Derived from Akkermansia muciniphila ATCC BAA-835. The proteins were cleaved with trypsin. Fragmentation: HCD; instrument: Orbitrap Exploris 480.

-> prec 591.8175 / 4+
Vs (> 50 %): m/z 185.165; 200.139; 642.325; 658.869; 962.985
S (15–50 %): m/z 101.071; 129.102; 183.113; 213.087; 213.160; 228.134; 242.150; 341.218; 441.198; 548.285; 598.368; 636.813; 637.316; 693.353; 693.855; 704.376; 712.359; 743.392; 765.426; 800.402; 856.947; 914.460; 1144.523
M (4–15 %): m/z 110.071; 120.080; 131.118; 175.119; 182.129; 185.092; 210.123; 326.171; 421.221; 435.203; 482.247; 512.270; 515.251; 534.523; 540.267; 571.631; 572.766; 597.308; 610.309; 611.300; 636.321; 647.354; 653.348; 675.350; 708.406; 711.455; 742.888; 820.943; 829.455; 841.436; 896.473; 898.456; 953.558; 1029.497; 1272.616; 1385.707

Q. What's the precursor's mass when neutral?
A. Mass (neutral) 2363.241 Da, computed as (m/z − 1.00728) × 4.

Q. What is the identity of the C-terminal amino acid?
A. Arginine, i.e. R.

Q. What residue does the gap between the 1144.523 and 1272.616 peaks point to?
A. Gap 128.093: lysine (K), residue mass 128.095.

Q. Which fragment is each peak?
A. 101.071: immonium Q | 110.071: immonium H | 175.119: y(1) | 185.092: internal-PD-CO | 185.165: a(2) | 200.139: internal-QV-CO | 213.087: internal-PD | 213.160: b(2) | 228.134: internal-QV | 242.150: internal-LQ | 326.171: internal-PDI | 341.218: b(3) | 421.221: y(7)^2+ | 435.203: y(3) | 441.198: internal-PDID | 515.251: y(9)^2+ | 540.267: internal-PDIDV | 548.285: y(4) | 571.631: y(15)^3+ | 572.766: y(10)^2+ | 636.813: y(11)^2+ | 637.316: y(11)^2+ isotope | 642.325: y(17)^3+ | 647.354: y(5) | 653.348: internal-PDIDVL | 675.350: y(18)^3+ | 693.353: y(12)^2+ | 693.855: y(12)^2+ isotope | 704.376: y(6) | 742.888: y(13)^2+ | 743.392: y(13)^2+ isotope | 800.402: y(14)^2+ | 841.436: y(7) | 856.947: y(15)^2+ | 898.456: y(8) | 914.460: y(16)^2+ | 962.985: y(17)^2+ | 1029.497: y(9) | 1144.523: y(10) | 1272.616: y(11) | 1385.707: y(12)

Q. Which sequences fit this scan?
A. VLQVPDIDVLKDMGHGVLMER (prob. 0.99)

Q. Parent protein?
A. Meso-diaminopimelate D-dehydrogenase (Amuc_0581, B2UPE1), residues 207 to 227.

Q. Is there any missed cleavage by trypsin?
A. Missed sites: 1, after K11.